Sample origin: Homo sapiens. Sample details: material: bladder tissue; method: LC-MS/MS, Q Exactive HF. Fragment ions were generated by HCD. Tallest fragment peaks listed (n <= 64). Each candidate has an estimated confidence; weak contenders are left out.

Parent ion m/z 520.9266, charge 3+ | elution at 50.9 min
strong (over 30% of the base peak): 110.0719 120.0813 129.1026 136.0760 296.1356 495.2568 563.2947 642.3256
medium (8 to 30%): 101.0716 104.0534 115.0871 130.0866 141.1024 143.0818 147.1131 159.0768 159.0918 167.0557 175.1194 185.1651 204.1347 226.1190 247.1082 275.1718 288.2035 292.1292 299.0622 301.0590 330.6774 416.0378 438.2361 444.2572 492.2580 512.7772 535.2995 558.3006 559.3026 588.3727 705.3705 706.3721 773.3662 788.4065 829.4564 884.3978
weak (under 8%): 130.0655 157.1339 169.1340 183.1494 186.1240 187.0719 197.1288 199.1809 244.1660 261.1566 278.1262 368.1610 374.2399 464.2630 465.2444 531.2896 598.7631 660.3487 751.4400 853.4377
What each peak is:
  147.11 y1 +K
  204.13 y2 +G
  275.17 y3 +A
  438.24 y4 +Y
  495.26 y5 +G
  642.33 y6 +F
  773.37 y7 +M
  159.08 b2 +SA
  296.14 b3 +H
  492.26 b5 +PV
  563.29 b6 +A
  660.35 b7 +P
  330.68 b7++
  788.41 b8 +Q
  129.10 y1-H2O
  130.09 y1-NH3
  186.12 y2-H2O
  884.40 y8-NH3
  278.13 b3-H2O
  464.26 a5
  535.30 a6
  169.13 internal-PV-CO
  197.13 internal-PV
  226.12 internal-PQ
  292.13 internal-GYA
  368.16 internal-FGY
  101.07 imm(Q)
  104.05 imm(M)
  110.07 imm(H)
  120.08 imm(F)
  136.08 imm(Y)
Peptide call: SAHPVAPQMFGYAGK
P(correct): 99%
Chemical formula: C71H105N19O19S | Precursor error: +1.6 ppm | Intensity explained: 67% | Backbone bonds with an ion: 12 of 14 | From protein: Sterol carrier protein 2 (SCP2, P22307) | Protein positions: 154-168